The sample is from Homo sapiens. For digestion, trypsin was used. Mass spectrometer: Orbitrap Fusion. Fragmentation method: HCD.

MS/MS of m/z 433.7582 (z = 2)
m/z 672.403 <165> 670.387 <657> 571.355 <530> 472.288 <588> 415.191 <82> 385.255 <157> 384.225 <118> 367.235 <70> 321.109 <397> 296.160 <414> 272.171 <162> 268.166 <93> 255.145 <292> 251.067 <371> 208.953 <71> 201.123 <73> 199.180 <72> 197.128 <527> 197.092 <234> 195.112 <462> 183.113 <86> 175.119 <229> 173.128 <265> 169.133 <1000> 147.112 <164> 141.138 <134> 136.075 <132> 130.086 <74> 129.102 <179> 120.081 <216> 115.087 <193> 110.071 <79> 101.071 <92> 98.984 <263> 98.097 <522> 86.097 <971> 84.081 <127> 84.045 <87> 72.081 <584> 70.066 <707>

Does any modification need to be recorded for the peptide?
No, there is none to report.

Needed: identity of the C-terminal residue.
R (arginine).

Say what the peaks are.
| m/z | ion |
|---|---|
| 70.066 | immonium P |
| 72.081 | immonium V |
| 86.097 | immonium L/I |
| 173.128 | internal TV-CO |
| 175.119 | y1 |
| 183.113 | internal TV-H2O |
| 195.112 | b2 |
| 201.123 | internal TV |
| 268.166 | a3 |
| 296.160 | b3 |
| 385.255 | y3 |
| 472.288 | y4 |
| 571.355 | y5 |
| 672.403 | y6 |

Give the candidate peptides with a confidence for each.
PPTVSPIR
Estimated confidence: probable, 95%

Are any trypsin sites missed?
No missed sites.

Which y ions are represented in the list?
y1, y3, y4, y5 and y6.

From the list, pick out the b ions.
b2 and b3.

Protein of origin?
28S rRNA (cytosine(4447)-C(5))-methyltransferase (NOP2, P46087), residues 782 to 789.